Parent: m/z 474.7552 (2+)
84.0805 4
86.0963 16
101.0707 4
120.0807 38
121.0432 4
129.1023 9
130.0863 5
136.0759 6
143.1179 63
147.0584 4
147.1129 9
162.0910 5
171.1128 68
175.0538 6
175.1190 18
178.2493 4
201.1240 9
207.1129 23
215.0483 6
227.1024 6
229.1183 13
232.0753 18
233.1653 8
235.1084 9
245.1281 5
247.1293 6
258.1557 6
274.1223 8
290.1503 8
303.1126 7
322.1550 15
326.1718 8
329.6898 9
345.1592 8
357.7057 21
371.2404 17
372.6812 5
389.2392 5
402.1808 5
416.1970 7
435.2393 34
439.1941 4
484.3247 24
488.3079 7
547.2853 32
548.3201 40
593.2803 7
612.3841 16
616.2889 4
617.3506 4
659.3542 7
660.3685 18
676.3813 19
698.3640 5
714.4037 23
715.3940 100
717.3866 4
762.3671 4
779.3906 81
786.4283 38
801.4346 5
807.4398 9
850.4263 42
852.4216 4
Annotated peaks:
147.1129	y1+
389.2392	y3+
488.3079	y4+
617.3506	y5+
714.4037	y6+
357.7057	y6++
801.4346	y7+
235.1084	b2+
129.1023	y1-H2O+
130.0863	y1-NH3+
207.1129	a2+
84.0805	imm. K-NH3
86.0963	imm. L/I
120.0807	imm. F
Rank 1: FSPEVLEK - 0.99
Modified residues: none
Explained intensity: 17%
Backbone bonds with an ion: 6 of 7
Residues the ladder does not order: L6-E7

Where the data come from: Recorded for this sample: organism: Saccharomyces cerevisiae. The digesting enzyme was trypsin. Fragmentation technique: HCD.